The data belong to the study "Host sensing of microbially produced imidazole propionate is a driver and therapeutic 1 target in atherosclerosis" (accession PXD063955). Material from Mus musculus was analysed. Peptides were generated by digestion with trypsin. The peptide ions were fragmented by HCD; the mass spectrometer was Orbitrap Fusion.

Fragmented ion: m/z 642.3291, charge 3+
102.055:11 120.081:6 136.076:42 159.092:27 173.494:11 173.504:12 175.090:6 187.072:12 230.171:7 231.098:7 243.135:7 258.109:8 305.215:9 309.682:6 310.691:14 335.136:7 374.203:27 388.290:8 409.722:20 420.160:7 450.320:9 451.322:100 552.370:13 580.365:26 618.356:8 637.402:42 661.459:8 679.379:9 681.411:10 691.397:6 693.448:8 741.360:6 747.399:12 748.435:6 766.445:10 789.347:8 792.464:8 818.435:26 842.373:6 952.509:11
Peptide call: MATEVAADALGEEWK[+304.2071]
Confidence: 0.85
PTMs: a TMTpro tag on K15; Chemical formula: C78[13C]7H134N18[15N]2O28S; Explained intensity: 44%; Backbone bonds with an ion: 5 of 14; Species: Mus musculus
Labelled peaks:
- 451.322: y1
- 637.402: y2
- 766.445: y3
- 952.509: y5
- 789.347: b8
- 310.691: y2-NH3++
- 748.435: y3-H2O
- 842.373: b9-H2O
- 175.090: a2
- 258.109: int AAD
- 102.055: imm E
- 159.092: imm W
- 305.215: cleaved tag